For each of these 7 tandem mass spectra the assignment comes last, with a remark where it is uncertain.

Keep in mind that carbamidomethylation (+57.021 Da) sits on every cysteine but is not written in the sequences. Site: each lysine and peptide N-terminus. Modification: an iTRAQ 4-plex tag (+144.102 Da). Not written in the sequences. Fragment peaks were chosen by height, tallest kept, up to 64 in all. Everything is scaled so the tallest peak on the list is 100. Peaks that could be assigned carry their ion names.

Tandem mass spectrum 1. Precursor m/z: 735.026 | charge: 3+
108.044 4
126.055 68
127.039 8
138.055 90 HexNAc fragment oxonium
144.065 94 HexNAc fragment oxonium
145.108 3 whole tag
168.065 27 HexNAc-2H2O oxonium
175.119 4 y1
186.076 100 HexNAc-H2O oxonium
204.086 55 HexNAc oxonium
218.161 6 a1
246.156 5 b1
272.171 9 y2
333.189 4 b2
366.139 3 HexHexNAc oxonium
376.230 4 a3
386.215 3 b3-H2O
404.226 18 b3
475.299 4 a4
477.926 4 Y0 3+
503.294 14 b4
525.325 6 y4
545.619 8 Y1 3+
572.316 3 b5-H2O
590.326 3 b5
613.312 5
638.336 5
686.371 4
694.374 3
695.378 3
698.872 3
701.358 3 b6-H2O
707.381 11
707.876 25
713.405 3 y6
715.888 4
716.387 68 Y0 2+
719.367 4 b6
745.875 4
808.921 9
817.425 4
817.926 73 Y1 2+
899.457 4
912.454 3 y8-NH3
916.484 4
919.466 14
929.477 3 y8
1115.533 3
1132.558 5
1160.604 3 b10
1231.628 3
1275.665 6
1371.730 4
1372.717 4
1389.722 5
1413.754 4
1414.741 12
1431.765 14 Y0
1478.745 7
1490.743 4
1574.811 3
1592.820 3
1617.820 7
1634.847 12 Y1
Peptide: TSAVSETSPRPR + O-linked sugar of composition HexNAc3Hex1 (+771.291 Da) (site open)
Conf.: highly likely
Close rivals: none

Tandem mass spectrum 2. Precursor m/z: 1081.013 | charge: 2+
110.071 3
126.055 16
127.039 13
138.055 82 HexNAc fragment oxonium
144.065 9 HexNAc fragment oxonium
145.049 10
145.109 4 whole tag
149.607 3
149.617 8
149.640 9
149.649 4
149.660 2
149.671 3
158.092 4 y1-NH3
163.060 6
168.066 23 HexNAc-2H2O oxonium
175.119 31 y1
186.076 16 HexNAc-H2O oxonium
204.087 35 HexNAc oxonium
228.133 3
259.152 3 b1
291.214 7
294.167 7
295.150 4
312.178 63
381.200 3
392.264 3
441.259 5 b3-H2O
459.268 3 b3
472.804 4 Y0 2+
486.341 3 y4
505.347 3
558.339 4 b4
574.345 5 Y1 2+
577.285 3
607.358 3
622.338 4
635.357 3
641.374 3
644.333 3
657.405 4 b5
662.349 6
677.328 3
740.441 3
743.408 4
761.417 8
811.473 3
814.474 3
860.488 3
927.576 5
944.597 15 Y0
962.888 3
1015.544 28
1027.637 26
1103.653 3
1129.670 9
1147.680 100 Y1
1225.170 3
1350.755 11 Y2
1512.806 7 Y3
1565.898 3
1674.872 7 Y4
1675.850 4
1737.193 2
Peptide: N(+1216.42)VTVVLR
Conf.: highly likely
Close rivals: none
Modified residues: an N-glycan of composition HexNAc2Hex5 on N1
Bonds covered: 5 of 6
Source protein: Lysosome-associated membrane glycoprotein 1 (Lamp1, P11438)

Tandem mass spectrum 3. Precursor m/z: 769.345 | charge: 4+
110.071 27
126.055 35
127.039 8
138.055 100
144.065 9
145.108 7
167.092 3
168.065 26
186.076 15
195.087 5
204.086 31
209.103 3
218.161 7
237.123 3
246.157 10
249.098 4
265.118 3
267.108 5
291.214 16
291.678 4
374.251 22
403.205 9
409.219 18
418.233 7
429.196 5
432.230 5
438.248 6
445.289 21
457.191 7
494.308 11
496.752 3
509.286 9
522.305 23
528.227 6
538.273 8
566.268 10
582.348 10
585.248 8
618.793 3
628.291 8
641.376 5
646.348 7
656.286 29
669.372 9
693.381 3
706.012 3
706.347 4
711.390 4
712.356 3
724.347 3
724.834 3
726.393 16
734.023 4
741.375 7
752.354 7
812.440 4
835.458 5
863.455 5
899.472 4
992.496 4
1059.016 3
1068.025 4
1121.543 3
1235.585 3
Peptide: no reliable match

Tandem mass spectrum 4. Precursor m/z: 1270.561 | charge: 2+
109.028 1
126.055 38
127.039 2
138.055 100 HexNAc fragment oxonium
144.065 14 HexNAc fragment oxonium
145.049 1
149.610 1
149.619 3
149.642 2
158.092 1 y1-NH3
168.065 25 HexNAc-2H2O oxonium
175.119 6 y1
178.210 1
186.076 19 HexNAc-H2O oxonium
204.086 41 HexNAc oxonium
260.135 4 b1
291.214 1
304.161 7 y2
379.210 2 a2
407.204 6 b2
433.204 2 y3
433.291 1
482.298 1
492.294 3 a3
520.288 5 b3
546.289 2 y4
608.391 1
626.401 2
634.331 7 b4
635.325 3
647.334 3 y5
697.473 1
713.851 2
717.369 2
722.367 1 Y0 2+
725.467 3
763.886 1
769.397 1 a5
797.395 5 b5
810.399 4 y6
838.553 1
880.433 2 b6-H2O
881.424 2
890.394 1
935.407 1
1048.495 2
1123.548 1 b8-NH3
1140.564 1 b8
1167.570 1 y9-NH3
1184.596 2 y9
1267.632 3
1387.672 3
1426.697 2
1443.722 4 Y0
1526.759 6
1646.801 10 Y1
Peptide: DFLN(+1095.40)YTLEER picked at isotope +1
Conf.: highly likely
Close rivals: none
Modified residues: an N-glycan of composition HexNAc3Hex3 on N4
Bonds covered: 9 of 9
Source protein: Solute carrier family 2, facilitated glucose transporter member 3 (Slc2a3, P32037)

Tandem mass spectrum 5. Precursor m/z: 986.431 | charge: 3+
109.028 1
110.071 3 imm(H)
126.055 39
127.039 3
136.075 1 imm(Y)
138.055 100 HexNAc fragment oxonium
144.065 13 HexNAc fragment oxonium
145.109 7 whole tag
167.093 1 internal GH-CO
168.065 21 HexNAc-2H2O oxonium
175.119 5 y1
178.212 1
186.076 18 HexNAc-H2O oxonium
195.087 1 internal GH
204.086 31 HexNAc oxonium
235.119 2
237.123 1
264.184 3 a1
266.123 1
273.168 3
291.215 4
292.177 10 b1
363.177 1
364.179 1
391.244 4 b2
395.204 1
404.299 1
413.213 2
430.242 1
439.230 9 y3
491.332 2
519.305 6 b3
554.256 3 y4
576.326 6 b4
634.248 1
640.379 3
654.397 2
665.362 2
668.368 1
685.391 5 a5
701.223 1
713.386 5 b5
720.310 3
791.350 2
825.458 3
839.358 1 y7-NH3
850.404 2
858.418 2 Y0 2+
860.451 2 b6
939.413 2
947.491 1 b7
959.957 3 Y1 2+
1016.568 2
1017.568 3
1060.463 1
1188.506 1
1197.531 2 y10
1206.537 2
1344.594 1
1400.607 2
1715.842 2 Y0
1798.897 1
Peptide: FVQGHFSTNDTYR, glycosylated (about 1241 Da of glycan, composition uncertain)
Conf.: highly likely
Close rivals: none

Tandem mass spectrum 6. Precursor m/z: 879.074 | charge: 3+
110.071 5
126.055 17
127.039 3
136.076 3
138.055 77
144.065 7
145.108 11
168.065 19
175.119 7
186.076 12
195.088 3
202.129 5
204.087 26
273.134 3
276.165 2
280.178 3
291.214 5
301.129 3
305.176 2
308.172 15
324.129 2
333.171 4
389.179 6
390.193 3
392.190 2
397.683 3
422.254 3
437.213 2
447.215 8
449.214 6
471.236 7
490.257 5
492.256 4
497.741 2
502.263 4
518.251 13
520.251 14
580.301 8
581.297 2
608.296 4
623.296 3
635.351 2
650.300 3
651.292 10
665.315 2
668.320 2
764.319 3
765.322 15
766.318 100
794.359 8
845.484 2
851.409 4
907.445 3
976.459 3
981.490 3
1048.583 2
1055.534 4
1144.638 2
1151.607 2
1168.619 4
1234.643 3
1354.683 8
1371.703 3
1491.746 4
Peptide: no confident match

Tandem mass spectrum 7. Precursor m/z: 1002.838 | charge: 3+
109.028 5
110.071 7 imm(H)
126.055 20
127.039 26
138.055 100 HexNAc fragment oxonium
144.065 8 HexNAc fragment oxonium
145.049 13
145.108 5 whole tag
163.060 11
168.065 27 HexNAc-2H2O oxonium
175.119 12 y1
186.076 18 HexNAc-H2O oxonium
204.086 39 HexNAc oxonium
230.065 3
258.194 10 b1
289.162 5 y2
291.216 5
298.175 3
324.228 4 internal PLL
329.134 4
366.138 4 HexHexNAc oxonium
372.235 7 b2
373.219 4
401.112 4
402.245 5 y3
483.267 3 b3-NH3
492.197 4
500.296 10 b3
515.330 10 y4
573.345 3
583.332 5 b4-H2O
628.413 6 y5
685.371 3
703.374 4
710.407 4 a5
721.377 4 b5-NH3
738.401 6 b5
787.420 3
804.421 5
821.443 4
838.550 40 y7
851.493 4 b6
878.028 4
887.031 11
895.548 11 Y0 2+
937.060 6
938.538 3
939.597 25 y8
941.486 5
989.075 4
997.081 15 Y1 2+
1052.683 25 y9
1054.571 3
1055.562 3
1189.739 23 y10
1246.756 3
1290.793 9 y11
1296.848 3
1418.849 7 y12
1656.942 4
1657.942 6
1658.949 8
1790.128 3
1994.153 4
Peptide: LN(+1216.42)QTHLTPLLLINR
Conf.: highly likely
Close rivals: none
Modified residues: an N-glycan of composition HexNAc2Hex5 on N2
Bonds covered: 12 of 13
Source protein: Beta-galactosidase (Gm1110, Q0Q237)

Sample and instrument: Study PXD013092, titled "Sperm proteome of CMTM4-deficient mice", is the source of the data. The biological source of the sample is Mus musculus. Conditions of this sample: material: sperm; itraq mix: Cmtm4 knockout and wild type. Proteins were subjected to digestion with trypsin. For these measurements the instrument was Q Exactive.